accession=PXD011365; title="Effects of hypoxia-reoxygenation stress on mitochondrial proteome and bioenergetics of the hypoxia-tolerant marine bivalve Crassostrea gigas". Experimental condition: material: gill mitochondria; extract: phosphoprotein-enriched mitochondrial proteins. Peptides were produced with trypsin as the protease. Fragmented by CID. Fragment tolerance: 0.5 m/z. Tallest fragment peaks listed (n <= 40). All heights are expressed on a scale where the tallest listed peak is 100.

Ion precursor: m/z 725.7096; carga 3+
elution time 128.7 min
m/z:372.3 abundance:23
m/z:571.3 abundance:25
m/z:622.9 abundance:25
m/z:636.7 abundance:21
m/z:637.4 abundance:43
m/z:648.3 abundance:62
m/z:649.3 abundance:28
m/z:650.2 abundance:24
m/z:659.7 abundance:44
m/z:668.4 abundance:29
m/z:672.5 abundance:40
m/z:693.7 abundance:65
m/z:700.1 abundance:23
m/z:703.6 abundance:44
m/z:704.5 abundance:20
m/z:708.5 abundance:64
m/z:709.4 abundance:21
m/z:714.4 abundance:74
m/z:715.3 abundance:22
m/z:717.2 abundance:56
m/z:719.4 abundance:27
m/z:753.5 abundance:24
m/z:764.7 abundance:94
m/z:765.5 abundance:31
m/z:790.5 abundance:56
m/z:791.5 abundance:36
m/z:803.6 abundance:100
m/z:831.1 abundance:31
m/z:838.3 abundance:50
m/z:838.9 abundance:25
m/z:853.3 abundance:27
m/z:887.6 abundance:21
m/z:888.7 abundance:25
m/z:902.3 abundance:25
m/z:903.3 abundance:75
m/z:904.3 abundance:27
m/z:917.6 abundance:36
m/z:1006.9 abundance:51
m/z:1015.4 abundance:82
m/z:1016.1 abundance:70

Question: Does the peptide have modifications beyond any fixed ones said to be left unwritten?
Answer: Negative.

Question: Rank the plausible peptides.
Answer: LDLTEDQSKELIAAFEPQK, 99%

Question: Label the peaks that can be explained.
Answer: y3 = 372.3; y5 = 648.3; y6 = 719.4; y7 = 790.5; y8 = 903.3; y11^2 = 637.4; y16^2 = 917.6; b8 = 902.3; b11^2 = 636.7; b12^2 = 693.7; b14^2 = 764.7; b15^2 = 838.3; b18^2 = 1015.4; b10-18^2 = 571.3; y5 iso1 = 649.3; y7 iso1 = 791.5; y8 iso1 = 904.3

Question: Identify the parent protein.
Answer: Phosphoinositide phospholipase C (A0A8W8NCW9), residues 263 to 281; number of other genes with the same peptide: 5.

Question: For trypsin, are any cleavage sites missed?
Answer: Cleavage did not occur after K9; the total is 1.

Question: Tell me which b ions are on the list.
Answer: b8, b11, b12, b14, b15 and b18.